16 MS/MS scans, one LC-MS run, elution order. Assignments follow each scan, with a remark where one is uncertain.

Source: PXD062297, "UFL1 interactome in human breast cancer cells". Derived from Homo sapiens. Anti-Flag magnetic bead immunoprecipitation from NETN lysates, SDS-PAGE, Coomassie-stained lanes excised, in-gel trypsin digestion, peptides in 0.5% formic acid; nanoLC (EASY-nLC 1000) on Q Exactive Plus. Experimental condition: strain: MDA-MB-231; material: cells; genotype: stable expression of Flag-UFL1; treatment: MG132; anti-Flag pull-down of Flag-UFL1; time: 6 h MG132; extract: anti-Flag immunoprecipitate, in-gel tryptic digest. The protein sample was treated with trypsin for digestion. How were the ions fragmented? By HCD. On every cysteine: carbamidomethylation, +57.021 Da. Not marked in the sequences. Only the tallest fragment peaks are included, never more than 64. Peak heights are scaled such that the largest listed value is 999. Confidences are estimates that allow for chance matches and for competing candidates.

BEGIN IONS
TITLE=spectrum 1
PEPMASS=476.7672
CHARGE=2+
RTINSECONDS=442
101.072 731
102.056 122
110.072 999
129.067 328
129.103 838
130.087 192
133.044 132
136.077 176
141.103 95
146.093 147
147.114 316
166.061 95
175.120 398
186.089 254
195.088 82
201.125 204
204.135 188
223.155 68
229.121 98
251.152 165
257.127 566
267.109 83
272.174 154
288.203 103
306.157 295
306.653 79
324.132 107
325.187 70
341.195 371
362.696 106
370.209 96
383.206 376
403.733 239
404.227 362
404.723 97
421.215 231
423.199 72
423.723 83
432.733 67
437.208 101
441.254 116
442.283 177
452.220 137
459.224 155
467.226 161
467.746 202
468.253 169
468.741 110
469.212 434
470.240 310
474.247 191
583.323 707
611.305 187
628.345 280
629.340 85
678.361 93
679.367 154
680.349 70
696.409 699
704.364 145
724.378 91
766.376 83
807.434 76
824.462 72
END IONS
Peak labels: immonium Q = 101.072; immonium E = 102.056; immonium H = 110.072; y1-H2O = 129.103; y1-NH3 = 130.087; y1 = 147.114; a2 = 223.155; b2 = 251.152; parent-NH3^2 = 468.253; b6 = 678.361
Rank 1: HLELANQK [probable, 85%] / other [unlikely, 15%]
Taxon: Homo sapiens; Precursor neutral mass: 951.520 Da

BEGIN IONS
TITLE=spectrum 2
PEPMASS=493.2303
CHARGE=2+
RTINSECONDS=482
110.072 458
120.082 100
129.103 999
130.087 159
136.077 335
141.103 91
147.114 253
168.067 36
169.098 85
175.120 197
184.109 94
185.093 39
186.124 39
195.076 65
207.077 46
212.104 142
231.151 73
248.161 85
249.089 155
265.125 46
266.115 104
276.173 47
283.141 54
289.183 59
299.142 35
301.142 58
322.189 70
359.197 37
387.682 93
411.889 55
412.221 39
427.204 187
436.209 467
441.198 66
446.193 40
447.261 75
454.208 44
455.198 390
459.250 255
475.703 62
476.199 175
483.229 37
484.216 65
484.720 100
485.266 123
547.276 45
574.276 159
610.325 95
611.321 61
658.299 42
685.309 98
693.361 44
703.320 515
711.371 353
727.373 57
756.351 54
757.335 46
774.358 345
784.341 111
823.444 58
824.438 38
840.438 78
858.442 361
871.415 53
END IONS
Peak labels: immonium H = 110.072; immonium F = 120.082; PA-CO internal = 141.103; PA internal = 169.098; y1 = 175.120; a2 = 184.109; b2-NH3 = 195.076; b2 = 212.104; b3-NH3 = 266.115; b3 = 283.141; y2 = 322.189; y6^2 = 387.682; y7-H2O^2 = 427.204; y7^2 = 436.209; y3 = 459.250; parent-NH3^2 = 484.720; y4 = 574.276; y5-H2O = 685.309; y5 = 703.320; y6-H2O = 756.351; y6-NH3 = 757.335; y6 = 774.358; y7 = 871.415
Rank 1: NPAEDHFR [confident, 99%]
Taxon: Homo sapiens; Precursor neutral mass: 984.446 Da

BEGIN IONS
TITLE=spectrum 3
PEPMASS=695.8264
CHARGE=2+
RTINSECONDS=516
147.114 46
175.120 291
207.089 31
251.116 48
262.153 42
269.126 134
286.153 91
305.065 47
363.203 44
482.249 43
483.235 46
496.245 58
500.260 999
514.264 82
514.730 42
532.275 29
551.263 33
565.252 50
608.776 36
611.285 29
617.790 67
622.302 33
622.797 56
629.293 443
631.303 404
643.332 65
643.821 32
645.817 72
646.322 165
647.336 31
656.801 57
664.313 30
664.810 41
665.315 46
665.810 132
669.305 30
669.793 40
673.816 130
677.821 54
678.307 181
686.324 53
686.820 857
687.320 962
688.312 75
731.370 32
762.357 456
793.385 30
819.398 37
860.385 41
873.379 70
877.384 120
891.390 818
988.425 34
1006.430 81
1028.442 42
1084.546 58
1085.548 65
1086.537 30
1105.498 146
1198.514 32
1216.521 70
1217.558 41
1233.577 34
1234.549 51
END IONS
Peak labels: y1 = 175.120; y2 = 262.153; b2-NH3 = 269.126; b2 = 286.153; y3 = 363.203; y4-H2O = 482.249; y4-NH3 = 483.235; y4 = 500.260; b4 = 514.264; b8^2 = 514.730; b9^2 = 565.252; b5-H2O = 611.285; y10-H2O^2 = 622.302; b5 = 629.293; y10^2 = 631.303; parent-H2O^2 = 686.820; parent-H2O^2+i = 687.320; y6 = 762.357; b7-H2O = 873.379; y7 = 877.384; b7 = 891.390; y8-H2O = 988.425; y8 = 1006.430; b8 = 1028.442; y9 = 1105.498; b10-H2O = 1198.514; b10 = 1216.521
Rank 1: ERVEDFDHTSR [confident, 99%]
Taxon: Homo sapiens; Precursor neutral mass: 1389.638 Da

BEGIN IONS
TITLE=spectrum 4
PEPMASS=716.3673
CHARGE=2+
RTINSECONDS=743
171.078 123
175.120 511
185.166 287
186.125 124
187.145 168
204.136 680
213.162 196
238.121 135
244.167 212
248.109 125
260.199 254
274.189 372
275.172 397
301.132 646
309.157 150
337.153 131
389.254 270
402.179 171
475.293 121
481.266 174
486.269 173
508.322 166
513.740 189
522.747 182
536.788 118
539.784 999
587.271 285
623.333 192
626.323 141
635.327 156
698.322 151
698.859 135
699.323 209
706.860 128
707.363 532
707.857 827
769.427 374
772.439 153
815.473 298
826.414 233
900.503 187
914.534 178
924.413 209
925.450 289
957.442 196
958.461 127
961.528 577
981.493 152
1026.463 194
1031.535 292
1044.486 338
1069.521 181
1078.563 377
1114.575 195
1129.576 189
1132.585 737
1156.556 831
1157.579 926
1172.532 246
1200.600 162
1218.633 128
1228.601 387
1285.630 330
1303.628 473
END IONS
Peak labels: y2-H2O = 186.125; y2 = 204.136; y3 = 275.172; y5 = 475.293; b10-H2O^2 = 513.740; b10^2 = 522.747; parent-H2O^2 = 707.363; parent-NH3^2 = 707.857; b8 = 826.414; b9 = 957.442; b10-H2O = 1026.463; b10 = 1044.486; a11 = 1129.576; b11 = 1157.579; b12 = 1228.601; b13 = 1285.630
Rank 1: RPGEEGTVMSLAGK [probable, 90%]
Taxon: Homo sapiens; Precursor neutral mass: 1430.720 Da

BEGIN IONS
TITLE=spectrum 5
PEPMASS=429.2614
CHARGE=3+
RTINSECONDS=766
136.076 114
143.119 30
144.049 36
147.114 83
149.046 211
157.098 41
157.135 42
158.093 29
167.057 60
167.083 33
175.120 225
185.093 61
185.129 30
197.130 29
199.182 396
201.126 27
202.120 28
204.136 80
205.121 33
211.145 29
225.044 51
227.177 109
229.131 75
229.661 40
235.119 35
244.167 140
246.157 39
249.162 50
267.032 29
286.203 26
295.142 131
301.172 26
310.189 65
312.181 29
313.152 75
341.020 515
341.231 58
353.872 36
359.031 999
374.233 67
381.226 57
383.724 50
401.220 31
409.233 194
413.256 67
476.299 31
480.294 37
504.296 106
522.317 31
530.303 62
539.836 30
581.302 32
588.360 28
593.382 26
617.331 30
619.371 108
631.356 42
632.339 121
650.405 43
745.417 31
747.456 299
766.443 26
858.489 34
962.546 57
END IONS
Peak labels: y1-NH3 = 158.093; y1 = 175.120; a2 = 199.182; b2 = 227.177; y9^3 = 353.872; y9^2 = 530.303
Rank 1: LLNFSINLVPR [possible, 60%] / other [possible, 40%]
Precursor neutral mass: 1284.762 Da

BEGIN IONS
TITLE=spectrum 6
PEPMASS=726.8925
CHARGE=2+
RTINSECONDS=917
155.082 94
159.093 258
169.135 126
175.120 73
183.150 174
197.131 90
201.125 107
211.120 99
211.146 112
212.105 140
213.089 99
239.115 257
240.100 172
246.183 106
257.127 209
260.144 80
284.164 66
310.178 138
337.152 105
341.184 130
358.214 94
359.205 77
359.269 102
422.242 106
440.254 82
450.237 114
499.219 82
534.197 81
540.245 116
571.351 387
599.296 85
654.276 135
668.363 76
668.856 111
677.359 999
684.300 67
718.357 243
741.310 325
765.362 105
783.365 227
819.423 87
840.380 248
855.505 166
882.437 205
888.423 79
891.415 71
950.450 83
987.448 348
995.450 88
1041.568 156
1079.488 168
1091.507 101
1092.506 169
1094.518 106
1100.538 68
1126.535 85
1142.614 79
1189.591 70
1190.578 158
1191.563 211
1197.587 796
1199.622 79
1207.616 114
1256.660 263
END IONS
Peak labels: a2 = 169.135; b2 = 197.131; PGG internal = 212.105; y2 = 246.183; y3 = 359.269; PGGTGE internal = 499.219; y5 = 571.351; y14-H2O^2 = 668.363; y14-NH3^2 = 668.856; y14^2 = 677.359; b9-H2O = 765.362; b9 = 783.365; y8 = 855.505; b10 = 882.437; y10 = 1041.568; b12 = 1094.518; y11 = 1142.614; b13-H2O = 1189.591; b13-NH3 = 1190.578; y12 = 1199.622; b13 = 1207.616; y13 = 1256.660
Rank 1: VPGGTGEGQVPDLVK [confident, 99%]
Taxon: Homo sapiens; Precursor neutral mass: 1451.770 Da

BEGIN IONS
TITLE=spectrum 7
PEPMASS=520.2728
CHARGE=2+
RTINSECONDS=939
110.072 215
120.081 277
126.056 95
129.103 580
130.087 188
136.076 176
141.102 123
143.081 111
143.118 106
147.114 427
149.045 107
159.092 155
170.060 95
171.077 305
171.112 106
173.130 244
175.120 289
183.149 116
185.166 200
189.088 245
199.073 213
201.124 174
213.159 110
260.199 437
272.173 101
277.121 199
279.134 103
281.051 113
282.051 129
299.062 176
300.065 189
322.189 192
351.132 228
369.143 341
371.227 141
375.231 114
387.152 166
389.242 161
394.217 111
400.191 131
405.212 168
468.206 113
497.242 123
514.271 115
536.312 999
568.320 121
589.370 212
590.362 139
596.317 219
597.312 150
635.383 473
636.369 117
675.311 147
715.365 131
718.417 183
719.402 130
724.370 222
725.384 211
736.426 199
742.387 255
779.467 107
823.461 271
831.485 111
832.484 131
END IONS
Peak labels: immonium F = 120.081; y1-H2O = 129.103; y1-NH3 = 130.087; y1 = 147.114; a2 = 189.088; b2-H2O = 199.073; y2 = 260.199; b4-H2O = 387.152; y3 = 389.242; y4 = 536.312; y5 = 635.383; y6-H2O = 718.417; y6-NH3 = 719.402; y6 = 736.426; y7 = 823.461
Rank 1: ESSTVFELK [confident, 99%]
Taxon: Homo sapiens; Precursor neutral mass: 1038.531 Da

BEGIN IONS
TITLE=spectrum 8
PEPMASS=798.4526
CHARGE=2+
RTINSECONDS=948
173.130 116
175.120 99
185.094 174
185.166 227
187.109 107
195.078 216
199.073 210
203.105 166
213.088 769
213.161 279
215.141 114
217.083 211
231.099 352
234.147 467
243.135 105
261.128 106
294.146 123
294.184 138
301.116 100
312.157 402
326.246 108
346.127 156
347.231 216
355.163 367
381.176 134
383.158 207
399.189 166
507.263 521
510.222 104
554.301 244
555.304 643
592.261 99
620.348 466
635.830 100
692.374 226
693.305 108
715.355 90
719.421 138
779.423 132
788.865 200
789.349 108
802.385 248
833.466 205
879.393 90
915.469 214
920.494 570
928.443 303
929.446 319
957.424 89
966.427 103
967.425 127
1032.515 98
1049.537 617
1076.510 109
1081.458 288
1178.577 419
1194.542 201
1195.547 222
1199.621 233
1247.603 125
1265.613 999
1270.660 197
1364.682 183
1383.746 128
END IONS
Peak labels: y1 = 175.120; a2 = 185.166; b2 = 213.161; b3 = 326.246; y12^2 = 635.830; y13^2 = 692.374; y6 = 715.355; y7 = 802.385; y8 = 915.469; y11 = 1199.621; y12 = 1270.660; y13 = 1383.746
Rank 1: VILAGNLLSHSTQSR [probable, 90%]
Taxon: Homo sapiens; Precursor neutral mass: 1594.891 Da

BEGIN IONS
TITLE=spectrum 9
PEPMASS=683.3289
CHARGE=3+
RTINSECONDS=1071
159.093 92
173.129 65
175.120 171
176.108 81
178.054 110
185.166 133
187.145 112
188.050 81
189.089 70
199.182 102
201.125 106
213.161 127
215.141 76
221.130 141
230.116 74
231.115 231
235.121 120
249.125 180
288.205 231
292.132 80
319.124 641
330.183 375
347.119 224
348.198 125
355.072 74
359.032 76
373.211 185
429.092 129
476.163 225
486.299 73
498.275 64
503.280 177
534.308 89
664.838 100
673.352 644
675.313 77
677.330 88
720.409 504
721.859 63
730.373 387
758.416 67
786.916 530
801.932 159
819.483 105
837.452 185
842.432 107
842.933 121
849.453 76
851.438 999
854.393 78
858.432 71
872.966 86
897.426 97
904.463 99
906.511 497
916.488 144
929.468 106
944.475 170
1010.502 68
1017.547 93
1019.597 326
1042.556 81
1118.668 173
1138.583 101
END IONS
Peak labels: immonium W = 159.093; y1 = 175.120; FT-CO internal = 221.130; FT-H2O internal = 231.115; FT internal = 249.125; y2 = 288.205; a2 = 319.124; b2 = 347.119; b3 = 476.163; y8^2 = 503.280; y11-NH3^2 = 664.838; y11^2 = 673.352; parent-H2O^3 = 677.330; y12-NH3^2 = 721.859; y12^2 = 730.373; y13^2 = 786.916; y14-H2O^2 = 842.432; y14-H2O^2+i = 842.933; y7 = 849.453; y14^2 = 851.438; y15^2 = 944.475
Rank 1: CWELNPQDRPSFTELR [confident, 99%]
Taxon: Homo sapiens; Precursor neutral mass: 2046.965 Da

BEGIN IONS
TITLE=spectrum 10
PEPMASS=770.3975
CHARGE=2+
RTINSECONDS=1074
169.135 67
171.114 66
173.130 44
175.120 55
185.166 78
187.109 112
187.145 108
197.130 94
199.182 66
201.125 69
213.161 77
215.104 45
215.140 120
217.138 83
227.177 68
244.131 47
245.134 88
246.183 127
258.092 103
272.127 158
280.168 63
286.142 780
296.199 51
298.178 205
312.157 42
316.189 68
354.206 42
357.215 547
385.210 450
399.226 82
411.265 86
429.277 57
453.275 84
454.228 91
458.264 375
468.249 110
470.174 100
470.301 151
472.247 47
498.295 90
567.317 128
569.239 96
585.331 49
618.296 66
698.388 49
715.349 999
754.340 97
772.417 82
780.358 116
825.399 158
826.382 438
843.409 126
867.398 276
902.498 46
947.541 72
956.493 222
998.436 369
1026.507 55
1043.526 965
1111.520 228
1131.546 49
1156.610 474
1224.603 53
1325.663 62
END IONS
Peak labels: a2 = 187.145; b2-H2O = 197.130; b2 = 215.140; b3-H2O = 298.178; b3 = 316.189; b4-H2O = 411.265; b4 = 429.277; y4-H2O = 458.264; y7 = 780.358; y8 = 867.398; y9 = 998.436; y10 = 1111.520; y11 = 1224.603; y12 = 1325.663
Rank 1: LTTLLMSGCSSELK [probable, 90%]
Taxon: Homo sapiens; Precursor neutral mass: 1538.780 Da
Looks chimeric with: LGDVISIQPCPDVK [z=2] - b2 = 171.114; y2 = 246.183; b3 = 286.142; b4 = 385.210; b5 = 498.295; b6 = 585.331; y5 = 618.296; y6 = 715.349; y7 = 843.409; y8 = 956.493; y9 = 1043.526; y10 = 1156.610

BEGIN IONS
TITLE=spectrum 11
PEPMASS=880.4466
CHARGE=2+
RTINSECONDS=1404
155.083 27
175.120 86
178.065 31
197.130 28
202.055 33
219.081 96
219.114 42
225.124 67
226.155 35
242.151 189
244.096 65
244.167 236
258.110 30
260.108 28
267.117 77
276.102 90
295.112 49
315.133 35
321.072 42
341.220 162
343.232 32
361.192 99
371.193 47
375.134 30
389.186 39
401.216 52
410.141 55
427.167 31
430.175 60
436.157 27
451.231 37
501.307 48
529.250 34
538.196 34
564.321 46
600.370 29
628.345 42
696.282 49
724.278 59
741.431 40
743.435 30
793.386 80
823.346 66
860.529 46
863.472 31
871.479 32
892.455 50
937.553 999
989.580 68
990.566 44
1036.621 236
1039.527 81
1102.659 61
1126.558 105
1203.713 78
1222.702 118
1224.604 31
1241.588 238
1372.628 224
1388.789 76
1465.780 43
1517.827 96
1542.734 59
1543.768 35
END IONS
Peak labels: y1 = 175.120; a2 = 267.117; b2 = 295.112; INL internal = 341.220; MDQ internal = 375.134; y3 = 401.216; b3 = 410.141; DQW internal = 430.175; b4 = 538.196; y5 = 628.345; a5 = 696.282; b5 = 724.278; y6 = 741.431; b6 = 823.346; y8 = 937.553; y9 = 1036.621; y10 = 1222.702; y12 = 1465.780
Rank 1: YMDQWVPVINLPER [probable, 90%]
Taxon: Homo sapiens; Precursor neutral mass: 1758.879 Da

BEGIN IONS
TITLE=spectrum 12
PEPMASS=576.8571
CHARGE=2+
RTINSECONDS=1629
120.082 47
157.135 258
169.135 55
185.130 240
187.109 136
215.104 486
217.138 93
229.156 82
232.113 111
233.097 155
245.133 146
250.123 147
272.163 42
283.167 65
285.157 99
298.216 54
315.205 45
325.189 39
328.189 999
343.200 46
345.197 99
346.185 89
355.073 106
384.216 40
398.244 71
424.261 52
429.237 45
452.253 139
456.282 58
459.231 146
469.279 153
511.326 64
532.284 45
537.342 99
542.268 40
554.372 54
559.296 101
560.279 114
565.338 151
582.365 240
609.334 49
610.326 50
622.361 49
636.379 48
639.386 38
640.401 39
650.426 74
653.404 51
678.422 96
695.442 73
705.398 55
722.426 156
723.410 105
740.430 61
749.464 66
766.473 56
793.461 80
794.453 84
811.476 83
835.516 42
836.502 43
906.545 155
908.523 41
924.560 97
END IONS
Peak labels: a2 = 157.135; b2 = 185.130; y2 = 229.156; TGL internal = 272.163; IGN internal = 285.157; b3 = 298.216; LATG internal = 343.200; LIGN internal = 398.244; b5-NH3 = 452.253; b5 = 469.279; a6 = 554.372; b6-NH3 = 565.338; b6 = 582.365; b7-NH3 = 678.422; b7 = 695.442; b8-NH3 = 749.464; b10-H2O = 906.545; b10 = 924.560
Rank 1: ALIGNILATGLP [confident, 99%]
Taxon: Homo sapiens; Precursor neutral mass: 1151.700 Da

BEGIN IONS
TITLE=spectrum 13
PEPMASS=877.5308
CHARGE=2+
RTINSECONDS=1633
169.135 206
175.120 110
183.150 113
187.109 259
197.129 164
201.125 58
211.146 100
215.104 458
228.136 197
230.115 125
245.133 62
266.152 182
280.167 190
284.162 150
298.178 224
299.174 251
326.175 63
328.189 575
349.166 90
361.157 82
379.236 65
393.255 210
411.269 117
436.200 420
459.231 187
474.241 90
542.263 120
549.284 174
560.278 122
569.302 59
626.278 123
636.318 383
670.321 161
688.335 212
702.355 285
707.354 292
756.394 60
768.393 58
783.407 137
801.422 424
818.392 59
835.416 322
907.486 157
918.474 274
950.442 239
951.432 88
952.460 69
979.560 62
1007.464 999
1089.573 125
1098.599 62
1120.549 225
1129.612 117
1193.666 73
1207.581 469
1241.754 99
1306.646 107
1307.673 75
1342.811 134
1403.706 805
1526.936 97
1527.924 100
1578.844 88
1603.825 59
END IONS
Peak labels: b2 = 228.136; b3 = 299.174; y11 = 1241.754; y12 = 1342.811; y14 = 1526.936
Rank 1: VQALTTNLNLILEALK [probable, 90%]
Taxon: Homo sapiens; Precursor neutral mass: 1753.047 Da

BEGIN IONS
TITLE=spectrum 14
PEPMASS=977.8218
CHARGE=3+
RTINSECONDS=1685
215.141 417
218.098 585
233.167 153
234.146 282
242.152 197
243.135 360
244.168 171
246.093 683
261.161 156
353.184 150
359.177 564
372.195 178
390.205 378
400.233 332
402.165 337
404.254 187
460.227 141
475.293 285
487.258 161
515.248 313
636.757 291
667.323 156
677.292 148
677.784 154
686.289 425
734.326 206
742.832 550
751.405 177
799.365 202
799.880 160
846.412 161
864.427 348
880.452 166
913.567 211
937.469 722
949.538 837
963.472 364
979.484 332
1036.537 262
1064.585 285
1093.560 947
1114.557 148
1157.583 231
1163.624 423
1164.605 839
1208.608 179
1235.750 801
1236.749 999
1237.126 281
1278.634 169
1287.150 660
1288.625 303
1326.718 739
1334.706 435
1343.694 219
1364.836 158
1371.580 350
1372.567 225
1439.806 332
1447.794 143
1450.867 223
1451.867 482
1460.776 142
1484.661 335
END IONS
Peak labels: b3 = 353.184; y3 = 400.233; b5 = 667.323; y8 = 963.472
Rank 1: (-17.03)-QQIQWENNGQVFSLLSLGSQYQPQR [possible, 60%] / other [possible, 40%]
Precursor neutral mass: 2930.444 Da

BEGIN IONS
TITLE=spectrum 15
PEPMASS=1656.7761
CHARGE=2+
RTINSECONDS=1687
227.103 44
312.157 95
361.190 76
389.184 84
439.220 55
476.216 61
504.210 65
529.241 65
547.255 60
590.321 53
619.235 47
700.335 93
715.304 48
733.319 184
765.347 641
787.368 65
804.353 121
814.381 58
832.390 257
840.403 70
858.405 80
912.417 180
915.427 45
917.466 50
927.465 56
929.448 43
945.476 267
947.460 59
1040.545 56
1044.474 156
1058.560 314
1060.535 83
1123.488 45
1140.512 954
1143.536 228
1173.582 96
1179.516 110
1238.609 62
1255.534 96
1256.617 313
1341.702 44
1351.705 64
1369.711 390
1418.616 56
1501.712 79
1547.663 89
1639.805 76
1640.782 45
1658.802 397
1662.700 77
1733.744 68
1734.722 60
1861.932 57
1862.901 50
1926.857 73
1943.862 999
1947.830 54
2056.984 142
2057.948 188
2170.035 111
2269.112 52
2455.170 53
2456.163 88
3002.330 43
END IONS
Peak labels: b3 = 312.157; PSGF internal = 389.184; y3 = 439.220; PSGFS internal = 476.216; PSGFSA internal = 547.255; b7 = 700.335; y6 = 765.347; b8 = 787.368; b9-H2O = 840.403; b9 = 858.405; y7 = 912.417; b10 = 915.427; b11 = 1044.474; y9-NH3 = 1123.488; y9 = 1140.512; b12 = 1143.536; b13-H2O = 1238.609; y10 = 1255.534; b13 = 1256.617; b14-H2O = 1351.705; b14 = 1369.711; y11 = 1418.616; y12 = 1547.663; y13 = 1662.700; y14 = 1733.744; y16-NH3 = 1926.857; y16 = 1943.862; y18 = 2170.035; y19 = 2269.112; y21 = 2455.170; y21+i = 2456.163
Rank 1: DPVPSGFSAGEVLIPLADEYDPMFPNDYEK [confident, 99%]
Taxon: Homo sapiens; Precursor neutral mass: 3311.538 Da

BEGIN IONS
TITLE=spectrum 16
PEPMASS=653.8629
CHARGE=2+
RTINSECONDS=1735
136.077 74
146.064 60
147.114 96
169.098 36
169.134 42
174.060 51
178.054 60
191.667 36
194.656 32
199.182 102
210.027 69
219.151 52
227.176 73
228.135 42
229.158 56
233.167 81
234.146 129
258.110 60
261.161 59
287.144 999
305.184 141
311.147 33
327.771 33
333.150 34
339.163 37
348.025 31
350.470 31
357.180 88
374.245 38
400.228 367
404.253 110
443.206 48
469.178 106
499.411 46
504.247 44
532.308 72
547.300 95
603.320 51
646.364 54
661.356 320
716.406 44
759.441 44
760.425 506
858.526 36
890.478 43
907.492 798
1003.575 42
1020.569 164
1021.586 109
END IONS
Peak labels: a1 = 146.064; y1 = 147.114; b1 = 174.060; LL-CO internal = 199.182; LL internal = 227.176; QV internal = 228.135; LF-CO internal = 233.167; y2 = 234.146; EQ internal = 258.110; LF internal = 261.161; b2 = 287.144; y3 = 305.184; VEQ internal = 357.180; LLF internal = 374.245; b3 = 400.228; y4 = 404.253; FVEQ internal = 504.247; y5 = 532.308; b4 = 547.300; b5 = 646.364; y6 = 661.356; y7 = 760.425; y8-NH3 = 890.478; y8 = 907.492; y9 = 1020.569
Rank 1: (+42.01)-MLLFVEQVASK [confident, 99%]
Taxon: Homo sapiens; Precursor neutral mass: 1305.711 Da